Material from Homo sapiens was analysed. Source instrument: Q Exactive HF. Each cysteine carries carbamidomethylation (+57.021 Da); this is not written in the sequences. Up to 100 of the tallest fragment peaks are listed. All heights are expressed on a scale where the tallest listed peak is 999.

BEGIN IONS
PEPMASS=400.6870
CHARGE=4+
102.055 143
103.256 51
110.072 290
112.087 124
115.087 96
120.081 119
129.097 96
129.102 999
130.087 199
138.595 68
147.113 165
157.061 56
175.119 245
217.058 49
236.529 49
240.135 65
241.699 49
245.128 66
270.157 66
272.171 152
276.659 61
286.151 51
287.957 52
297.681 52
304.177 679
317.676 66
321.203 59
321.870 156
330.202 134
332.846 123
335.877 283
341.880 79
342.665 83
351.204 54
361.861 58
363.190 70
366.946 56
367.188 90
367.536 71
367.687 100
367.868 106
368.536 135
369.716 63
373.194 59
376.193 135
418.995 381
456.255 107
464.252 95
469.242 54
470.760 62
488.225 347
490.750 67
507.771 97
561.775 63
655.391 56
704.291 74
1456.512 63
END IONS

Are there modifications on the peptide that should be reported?
Yes, the peptide has phosphorylation on S3.

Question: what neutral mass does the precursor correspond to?
Using (m/z − 1.00728) × 4, the mass is 1598.719 Da.

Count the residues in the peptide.
Length: 12 residues.

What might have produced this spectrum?
RFS[+79.9663]DSEERHTKK
Certainty: very likely, 95%
Lower-ranked matches: none in contention

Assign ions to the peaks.
102.06 [immonium E] | 110.07 [immonium H] | 112.09 [immonium R-NH3] | 120.08 [immonium F] | 129.10 [y1-H2O] | 130.09 [y1-NH3] | 147.11 [y1] | 304.18 [b2] | 373.19 [b3-H3PO4] | 376.19 [precursor-H3PO4^4] | 464.25 [y7^2] | 488.23 [b4-H3PO4] | 507.77 [y8^2] | 704.29 [b6-H3PO4]

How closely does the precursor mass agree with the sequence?
The mass error is -0.8 ppm, as the calculated m/z is 400.6873.

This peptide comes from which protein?
NEDD4-binding protein 1 (N4BP1, O75113), residues 286 to 297.